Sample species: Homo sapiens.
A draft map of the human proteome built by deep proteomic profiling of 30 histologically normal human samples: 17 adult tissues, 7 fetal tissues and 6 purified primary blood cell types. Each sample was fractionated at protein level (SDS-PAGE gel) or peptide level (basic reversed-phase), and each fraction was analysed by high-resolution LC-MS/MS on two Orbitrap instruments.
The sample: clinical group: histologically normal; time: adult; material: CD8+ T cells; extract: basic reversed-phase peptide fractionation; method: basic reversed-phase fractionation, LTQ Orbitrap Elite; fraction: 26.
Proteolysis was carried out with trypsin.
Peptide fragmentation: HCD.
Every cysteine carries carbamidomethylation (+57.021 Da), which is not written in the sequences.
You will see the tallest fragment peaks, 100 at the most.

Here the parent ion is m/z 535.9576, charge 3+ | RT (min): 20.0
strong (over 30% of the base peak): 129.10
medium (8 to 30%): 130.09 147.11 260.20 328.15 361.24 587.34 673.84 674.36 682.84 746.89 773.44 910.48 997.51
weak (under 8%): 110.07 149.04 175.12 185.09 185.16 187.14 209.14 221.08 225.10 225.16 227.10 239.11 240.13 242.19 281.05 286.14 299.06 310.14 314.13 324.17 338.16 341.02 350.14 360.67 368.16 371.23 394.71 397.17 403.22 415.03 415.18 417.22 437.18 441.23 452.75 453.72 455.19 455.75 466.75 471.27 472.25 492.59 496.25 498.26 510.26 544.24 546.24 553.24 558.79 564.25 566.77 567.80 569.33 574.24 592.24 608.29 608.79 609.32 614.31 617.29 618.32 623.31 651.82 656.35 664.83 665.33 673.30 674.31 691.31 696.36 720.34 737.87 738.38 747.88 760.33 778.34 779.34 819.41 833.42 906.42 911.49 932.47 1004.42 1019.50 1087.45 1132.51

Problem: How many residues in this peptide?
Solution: 14 amino acid residues.

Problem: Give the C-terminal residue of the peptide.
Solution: Lysine, i.e. K.

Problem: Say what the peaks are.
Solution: {"y1-18": 129.10, "y1": 147.11, "y1-17": 130.09, "y6": 674.36, "y5": 587.34, "y12(2+)": 682.84, "y7": 773.44, "b12(2+)": 673.84, "y13(2+)": 746.89, "int(PET)": 328.15, "y3": 361.24, "y2": 260.20, "int(PET-18)": 310.14, "b2": 242.19, "imm(H)": 110.07, "b12-18(2+)+i": 665.33, "y11(2+)": 618.32, "b12-18(2+)": 664.83, "int(ETH-18)": 350.14, "y10(2+)": 567.80, "b9(2+)": 510.26, "int(ETHS)": 455.19, "b3": 371.23, "b10(2+)": 558.79, "b7(2+)": 417.22, "y8(2+)": 455.75, "int(SPET)": 415.18, "y13-17(2+)": 738.38, "int(ETH)": 368.16, "b7": 833.42, "int(SHV)": 324.17, "y5-18": 569.33, "y11-18(2+)": 609.32, "y13(3+)": 498.26, "b2-17": 225.16, "int(SPE)": 314.13, "int(KETH)": 496.25, "b8(2+)": 466.75, "y6-18": 656.35, "b11-18(2+)": 614.31, "int(PETI)": 441.23, "b11(2+)": 623.31}

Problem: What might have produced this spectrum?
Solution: LKETHSHVSPETIK (very strong, 99%)